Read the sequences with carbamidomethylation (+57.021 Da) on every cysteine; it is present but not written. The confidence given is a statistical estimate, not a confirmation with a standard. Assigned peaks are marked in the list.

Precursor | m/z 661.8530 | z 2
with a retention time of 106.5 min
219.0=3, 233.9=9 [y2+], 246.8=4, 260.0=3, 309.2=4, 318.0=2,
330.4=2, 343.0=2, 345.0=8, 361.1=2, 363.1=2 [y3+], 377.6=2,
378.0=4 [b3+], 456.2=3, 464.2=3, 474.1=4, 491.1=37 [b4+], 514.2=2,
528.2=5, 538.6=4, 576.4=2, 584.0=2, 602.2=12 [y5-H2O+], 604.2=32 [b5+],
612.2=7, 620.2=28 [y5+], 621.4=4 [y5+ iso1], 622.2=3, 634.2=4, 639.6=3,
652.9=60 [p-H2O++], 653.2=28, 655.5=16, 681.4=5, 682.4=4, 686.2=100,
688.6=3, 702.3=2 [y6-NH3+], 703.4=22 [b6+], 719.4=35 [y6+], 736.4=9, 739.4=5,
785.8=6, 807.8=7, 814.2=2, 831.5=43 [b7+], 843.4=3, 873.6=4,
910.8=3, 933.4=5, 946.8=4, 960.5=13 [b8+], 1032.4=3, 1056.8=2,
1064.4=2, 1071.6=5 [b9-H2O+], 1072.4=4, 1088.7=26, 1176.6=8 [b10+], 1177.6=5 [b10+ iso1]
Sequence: VFMILVQEESK
Confidence in the match: 0.99
Modified residues: none
Calculated monoisotopic mass: 1321.6952 Da
Precursor error: -2.8 ppm
Cleavages seen: 8 of 10
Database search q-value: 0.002
Taxon: Desulfobacula toluolica
Measured neutral mass: 1321.691 Da
Order not fixed by the main ion series: V1-M3

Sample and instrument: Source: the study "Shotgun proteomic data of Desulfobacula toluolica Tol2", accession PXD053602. The sample was prepared from Desulfobacula toluolica Tol2. Recorded for this sample: strain: Tol2; material: cells. The enzyme used for digestion was trypsin. MS/MS acquired on Bruker Daltonics amaZon series. Fragment masses are of low resolution, good to about 0.5 m/z.